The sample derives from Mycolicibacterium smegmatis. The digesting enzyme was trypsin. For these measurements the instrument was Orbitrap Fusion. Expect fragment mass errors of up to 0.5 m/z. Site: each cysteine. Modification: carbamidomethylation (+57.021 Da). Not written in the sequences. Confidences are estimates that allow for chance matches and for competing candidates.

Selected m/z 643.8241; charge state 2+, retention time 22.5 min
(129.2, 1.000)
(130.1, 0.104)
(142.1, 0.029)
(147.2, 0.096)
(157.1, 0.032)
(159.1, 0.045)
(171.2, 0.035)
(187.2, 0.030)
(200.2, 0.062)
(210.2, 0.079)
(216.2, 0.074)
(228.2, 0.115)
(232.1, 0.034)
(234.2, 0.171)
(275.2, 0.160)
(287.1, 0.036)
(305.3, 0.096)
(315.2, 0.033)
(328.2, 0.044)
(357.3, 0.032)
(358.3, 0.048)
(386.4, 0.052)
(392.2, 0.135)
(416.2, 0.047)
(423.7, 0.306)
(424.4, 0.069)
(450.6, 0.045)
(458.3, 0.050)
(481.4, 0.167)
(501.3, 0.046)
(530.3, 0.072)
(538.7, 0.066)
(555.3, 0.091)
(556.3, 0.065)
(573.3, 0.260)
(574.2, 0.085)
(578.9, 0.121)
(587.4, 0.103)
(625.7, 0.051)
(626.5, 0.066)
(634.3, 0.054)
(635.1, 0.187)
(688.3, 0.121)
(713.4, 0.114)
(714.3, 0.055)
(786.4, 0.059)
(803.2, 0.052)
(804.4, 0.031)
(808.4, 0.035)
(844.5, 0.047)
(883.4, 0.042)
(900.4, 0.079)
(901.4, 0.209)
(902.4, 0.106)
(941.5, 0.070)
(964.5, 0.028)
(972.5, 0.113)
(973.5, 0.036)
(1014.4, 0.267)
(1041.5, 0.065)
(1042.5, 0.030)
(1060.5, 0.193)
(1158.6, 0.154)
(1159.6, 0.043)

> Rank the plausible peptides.
KVSAGMASYSASK
Confidence: 0.99

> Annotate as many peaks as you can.
147.2 = y1; 234.2 = y2; 305.3 = y3; 392.2 = y4; 555.3 = y5; 713.4 = y7; 357.3 = y7(2+); 844.5 = y8; 901.4 = y9; 972.5 = y10; 530.3 = y11(2+); 1158.6 = y12; 228.2 = b2; 315.2 = b3; 386.4 = b4; 129.2 = y1-H2O; 216.2 = y2-H2O; 883.4 = y9-H2O; 1041.5 = y11-H2O; 210.2 = b2-H2O; 964.5 = b10-H2O; 200.2 = a2; 358.3 = a4; 635.1 = p-H2O(2+); 902.4 = y9 13C; 973.5 = y10 13C; 1159.6 = y12 13C

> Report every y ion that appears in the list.
y1, y2, y3, y4, y5, y7, y8, y9, y10, y11 and y12.